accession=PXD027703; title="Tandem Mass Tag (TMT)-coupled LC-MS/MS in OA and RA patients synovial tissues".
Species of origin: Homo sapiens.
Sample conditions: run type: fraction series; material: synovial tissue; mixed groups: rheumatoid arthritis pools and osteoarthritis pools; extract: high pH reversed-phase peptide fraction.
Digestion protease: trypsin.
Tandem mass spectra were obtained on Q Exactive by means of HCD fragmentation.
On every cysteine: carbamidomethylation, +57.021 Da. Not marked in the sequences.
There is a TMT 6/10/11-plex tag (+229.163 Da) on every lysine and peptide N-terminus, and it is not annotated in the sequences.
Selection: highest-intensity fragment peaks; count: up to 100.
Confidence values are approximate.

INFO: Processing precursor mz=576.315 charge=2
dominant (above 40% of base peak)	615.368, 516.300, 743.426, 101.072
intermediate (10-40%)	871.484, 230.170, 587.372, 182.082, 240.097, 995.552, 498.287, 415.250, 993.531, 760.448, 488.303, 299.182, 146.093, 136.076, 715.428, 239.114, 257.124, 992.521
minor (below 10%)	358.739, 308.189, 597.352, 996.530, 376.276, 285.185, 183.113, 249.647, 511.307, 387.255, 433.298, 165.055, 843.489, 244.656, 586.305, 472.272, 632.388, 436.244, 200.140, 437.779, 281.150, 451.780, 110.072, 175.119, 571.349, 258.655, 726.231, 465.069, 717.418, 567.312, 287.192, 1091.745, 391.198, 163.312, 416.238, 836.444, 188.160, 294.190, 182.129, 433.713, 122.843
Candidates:
1) GQTVQQVY (confidence 0.99)
PTMs: only the fixed ones | Intensity explained: 65% | Bonds covered: 7 of 7 | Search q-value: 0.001 | Residues whose order the peaks leave open: none
Fragment matches: 101.072 imm. Q; 136.076 imm. Y; 182.082 y1; 230.170 whole tag; 257.124 internal-QQ; 281.150 y2; 287.192 b1; 387.255 a2; 391.198 y3-18; 415.250 b2; 488.303 a3; 498.287 b3-18; 516.300 b3; 567.312 parent-18^2; 587.372 a4; 597.352 b4-18; 615.368 b4; 715.428 a5; 743.426 b5; 843.489 a6; 871.484 b6